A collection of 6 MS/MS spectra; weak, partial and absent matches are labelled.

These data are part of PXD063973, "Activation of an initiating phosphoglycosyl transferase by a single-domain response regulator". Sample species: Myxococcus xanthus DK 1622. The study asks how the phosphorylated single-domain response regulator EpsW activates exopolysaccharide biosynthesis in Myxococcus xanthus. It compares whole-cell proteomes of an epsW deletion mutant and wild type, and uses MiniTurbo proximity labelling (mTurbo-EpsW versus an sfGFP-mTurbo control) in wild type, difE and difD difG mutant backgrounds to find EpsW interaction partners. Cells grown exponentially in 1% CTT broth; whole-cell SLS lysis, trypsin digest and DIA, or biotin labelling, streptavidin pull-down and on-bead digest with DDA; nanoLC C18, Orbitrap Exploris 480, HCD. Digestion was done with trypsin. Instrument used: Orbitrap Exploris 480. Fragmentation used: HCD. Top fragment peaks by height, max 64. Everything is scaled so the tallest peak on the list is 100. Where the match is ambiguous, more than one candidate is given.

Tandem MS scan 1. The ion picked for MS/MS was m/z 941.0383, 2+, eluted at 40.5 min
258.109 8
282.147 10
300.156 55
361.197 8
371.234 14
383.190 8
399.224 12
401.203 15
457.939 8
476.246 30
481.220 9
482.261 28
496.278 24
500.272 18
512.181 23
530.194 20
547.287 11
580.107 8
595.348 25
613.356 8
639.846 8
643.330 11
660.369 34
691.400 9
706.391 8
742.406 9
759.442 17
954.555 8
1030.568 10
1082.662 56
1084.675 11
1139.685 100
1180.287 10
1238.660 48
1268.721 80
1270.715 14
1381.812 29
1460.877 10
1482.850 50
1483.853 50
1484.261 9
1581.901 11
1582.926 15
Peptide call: EAVVTLEGPLLVLAGAGSGK
Reliability: 50%
Not ruled out: EAVVTIEGPLLVLAGAGSGK, 50%
Mass alone cannot separate the I and L versions.
Marked peaks for the leading candidate:
  476.246 y6
  547.287 y7
  660.369 y8
  759.442 y9
  1082.662 y12
  1139.685 y13
  1268.721 y14
  1381.812 y15
  691.400 y15^2+
  1482.850 y16
  1581.901 y17
  300.156 b3
  399.224 b4
  500.272 b5
  613.356 b6
  742.406 b7
  643.330 y8-NH3
  282.147 b3-H2O
  482.261 b5-H2O
  595.348 b6-H2O
  401.203 int(TLEG)
  1483.853 y16 isotope

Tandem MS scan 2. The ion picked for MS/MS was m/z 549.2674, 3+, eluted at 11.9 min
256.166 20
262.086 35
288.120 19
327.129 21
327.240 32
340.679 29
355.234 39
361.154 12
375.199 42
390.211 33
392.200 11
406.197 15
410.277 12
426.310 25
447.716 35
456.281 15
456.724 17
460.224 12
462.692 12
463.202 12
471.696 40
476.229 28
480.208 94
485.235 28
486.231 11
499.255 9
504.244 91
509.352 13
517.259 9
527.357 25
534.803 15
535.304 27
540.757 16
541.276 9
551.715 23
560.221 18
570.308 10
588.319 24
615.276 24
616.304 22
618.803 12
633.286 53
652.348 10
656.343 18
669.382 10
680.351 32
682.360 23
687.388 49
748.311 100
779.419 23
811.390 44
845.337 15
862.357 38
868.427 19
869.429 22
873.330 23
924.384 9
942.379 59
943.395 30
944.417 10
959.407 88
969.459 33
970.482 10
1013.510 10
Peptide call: VKVVTC(+57.02)PNDEEEAR
Reliability: 99%
Formula: C67H112N20O26S
Backbone bonds with an ion: 9 of 13
Marked peaks:
  375.199 y3
  504.244 y4
  633.286 y5
  748.311 y6
  862.357 y7
  959.407 y8
  480.208 y8^2+
  560.221 y9^2+
  327.240 b3
  426.310 b4
  527.357 b5
  687.388 b6
  1013.510 b9
  486.231 y4-H2O
  615.276 y5-H2O
  845.337 y7-NH3
  942.379 y8-NH3
  471.696 y8-NH3^2+
  551.715 y9-NH3^2+
  509.352 b5-H2O
  669.382 b6-H2O
  262.086 int(TC(+57.02))
  327.129 int(PND)
  361.154 int(VTC(+57.02))
  460.224 int(VVTC(+57.02))

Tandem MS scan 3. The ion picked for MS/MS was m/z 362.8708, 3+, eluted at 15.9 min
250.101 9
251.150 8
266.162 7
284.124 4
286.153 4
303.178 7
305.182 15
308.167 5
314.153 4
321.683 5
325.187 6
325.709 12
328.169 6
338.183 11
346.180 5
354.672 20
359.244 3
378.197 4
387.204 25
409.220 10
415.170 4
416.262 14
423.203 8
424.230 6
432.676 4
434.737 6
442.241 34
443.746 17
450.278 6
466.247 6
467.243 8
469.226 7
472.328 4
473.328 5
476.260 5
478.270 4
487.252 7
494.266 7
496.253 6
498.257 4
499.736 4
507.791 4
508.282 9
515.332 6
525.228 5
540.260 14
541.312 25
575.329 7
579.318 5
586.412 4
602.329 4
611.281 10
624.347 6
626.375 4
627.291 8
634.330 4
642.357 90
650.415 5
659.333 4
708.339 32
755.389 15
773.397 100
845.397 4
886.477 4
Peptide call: VTLMTVHASK
Reliability: 99%
Formula: C47H83N13O14S
Backbone bonds with an ion: 7 of 9
Marked peaks:
  305.182 y3
  442.241 y4
  541.312 y5
  642.357 y6
  321.683 y6^2+
  773.397 y7
  387.204 y7^2+
  886.477 y8
  443.746 y8^2+
  494.266 y9^2+
  424.230 y4-H2O
  624.347 y6-H2O
  755.389 y7-H2O
  378.197 y7-H2O^2+
  434.737 y8-H2O^2+
  328.169 int(TLM-H2O)
  338.183 int(TVH)
  346.180 int(TLM)
  409.220 int(TVHA)
  469.226 int(MTVH)

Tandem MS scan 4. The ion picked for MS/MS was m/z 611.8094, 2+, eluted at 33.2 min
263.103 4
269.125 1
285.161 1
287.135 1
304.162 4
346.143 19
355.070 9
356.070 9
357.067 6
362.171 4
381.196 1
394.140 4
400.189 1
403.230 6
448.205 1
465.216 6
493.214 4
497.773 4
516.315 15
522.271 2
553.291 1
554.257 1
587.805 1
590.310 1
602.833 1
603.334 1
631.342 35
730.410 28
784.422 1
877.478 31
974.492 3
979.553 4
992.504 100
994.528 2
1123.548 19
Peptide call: VMDFVDLVER
Reliability: 99%
Formula: C54H87N13O17S
Backbone bonds with an ion: 8 of 9
Marked peaks:
  304.162 y2
  403.230 y3
  516.315 y4
  631.342 y5
  730.410 y6
  877.478 y7
  992.504 y8
  1123.548 y9
  346.143 b3
  493.214 b4
  287.135 y2-NH3
  974.492 y8-H2O
  465.216 a4
  263.103 int(DF)
  362.171 int(DFV)
  394.140 int(MDF)

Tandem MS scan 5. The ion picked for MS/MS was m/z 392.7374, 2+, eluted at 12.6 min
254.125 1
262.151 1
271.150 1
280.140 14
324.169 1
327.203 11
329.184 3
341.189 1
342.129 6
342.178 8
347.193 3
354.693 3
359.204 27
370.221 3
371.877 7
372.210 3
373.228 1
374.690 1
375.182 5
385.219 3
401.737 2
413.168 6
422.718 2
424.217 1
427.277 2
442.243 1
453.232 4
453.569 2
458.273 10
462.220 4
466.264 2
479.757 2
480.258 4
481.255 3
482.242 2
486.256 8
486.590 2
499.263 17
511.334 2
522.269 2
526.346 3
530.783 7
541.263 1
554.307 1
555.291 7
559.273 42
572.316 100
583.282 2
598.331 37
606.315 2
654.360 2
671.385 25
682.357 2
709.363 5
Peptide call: IVNVPSR
Reliability: 99%
Formula: C34H61N11O10
Backbone bonds with an ion: 5 of 6
Marked peaks:
  262.151 y2
  359.204 y3
  458.273 y4
  572.316 y5
  671.385 y6
  327.203 b3
  342.178 y3-NH3
  554.307 y5-H2O
  555.291 y5-NH3
  654.360 y6-NH3

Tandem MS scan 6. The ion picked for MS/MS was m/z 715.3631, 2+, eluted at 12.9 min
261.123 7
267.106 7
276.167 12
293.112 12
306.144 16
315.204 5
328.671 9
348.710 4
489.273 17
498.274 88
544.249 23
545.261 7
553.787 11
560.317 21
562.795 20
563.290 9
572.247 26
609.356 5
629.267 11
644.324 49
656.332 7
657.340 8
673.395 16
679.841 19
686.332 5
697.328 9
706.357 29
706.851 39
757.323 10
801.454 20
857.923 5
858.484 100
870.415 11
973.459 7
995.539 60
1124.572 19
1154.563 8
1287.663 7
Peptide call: AAYEHGQLANVTR
Reliability: 99%
Formula: C61H96N20O20
Backbone bonds with an ion: 10 of 12
Marked peaks:
  276.167 y2
  489.273 y4
  560.317 y5
  673.395 y6
  801.454 y7
  858.484 y8
  995.539 y9
  498.274 y9^2+
  1124.572 y10
  562.795 y10^2+
  1287.663 y11
  644.324 y11^2+
  679.841 y12^2+
  306.144 b3
  572.247 b5
  629.267 b6
  757.323 b7
  870.415 b8
  1154.563 b11
  553.787 y10-H2O^2+
  544.249 a5
  706.357 precursor-H2O^2+
  706.851 precursor-NH3^2+
  293.112 int(YE)